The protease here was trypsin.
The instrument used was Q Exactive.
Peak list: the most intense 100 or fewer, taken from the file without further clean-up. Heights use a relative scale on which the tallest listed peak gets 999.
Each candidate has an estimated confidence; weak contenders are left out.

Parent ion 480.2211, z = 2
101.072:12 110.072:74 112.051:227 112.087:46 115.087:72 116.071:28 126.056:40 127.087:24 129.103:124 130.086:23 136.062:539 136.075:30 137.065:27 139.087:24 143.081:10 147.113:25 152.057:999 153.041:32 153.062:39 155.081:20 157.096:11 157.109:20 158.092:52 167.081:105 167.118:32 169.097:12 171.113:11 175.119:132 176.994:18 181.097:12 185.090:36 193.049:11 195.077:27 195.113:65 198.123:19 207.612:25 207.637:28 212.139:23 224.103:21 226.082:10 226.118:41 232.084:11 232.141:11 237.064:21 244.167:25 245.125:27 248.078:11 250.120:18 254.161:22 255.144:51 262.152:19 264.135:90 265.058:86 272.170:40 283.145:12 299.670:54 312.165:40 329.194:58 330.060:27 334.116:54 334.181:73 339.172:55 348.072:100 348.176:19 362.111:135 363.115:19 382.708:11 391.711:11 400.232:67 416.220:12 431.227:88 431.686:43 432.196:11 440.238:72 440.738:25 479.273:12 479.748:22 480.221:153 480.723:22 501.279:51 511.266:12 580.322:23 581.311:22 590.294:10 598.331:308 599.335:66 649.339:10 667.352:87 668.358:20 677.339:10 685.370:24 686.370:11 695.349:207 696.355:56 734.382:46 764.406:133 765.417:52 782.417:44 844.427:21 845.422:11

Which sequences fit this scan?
{"PPS(ph)PTAGPR": "confident, 99%"}

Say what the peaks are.
598.331 = y(6) | 480.221 = prec++ | 362.111 = b(3) | 764.406 = y(8)-H3PO4 | 175.119 = y(1) | 264.135 = b(3)-H3PO4 | 667.352 = y(7)-H3PO4 | 334.181 = y(7)-H3PO4++ | 400.232 = y(4) | 599.335 = y(6) isotope | 195.113 = b(2) | 329.194 = y(3) | 299.670 = y(6)++ | 334.116 = a(3) | 158.092 = y(1)-NH3 | 255.144 = y(2)-NH3 | 501.279 = y(5) | 112.087 = imm. R-NH3 | 226.118 = int. AGP | 312.165 = y(3)-NH3 | 272.170 = y(2) | 167.118 = a(2) | 580.322 = y(6)-H2O | 254.161 = y(2)-H2O | 480.723 = prec++ isotope | 581.311 = y(6)-NH3 | 668.358 = y(7)-H3PO4 isotope | 157.109 = y(1)-H2O | 363.115 = b(3) isotope | 382.708 = y(8)-H3PO4++ | 590.294 = b(7)-H3PO4

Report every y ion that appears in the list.
y1, y2, y3, y4, y5 and y6.

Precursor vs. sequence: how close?
Calculated m/z 480.2209 implies an error of +0.3 ppm.

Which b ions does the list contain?
b2 and b3.

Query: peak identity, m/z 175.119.
The ion observed at m/z 175.119 is y(1). It represents the last residue (R), charge 1+.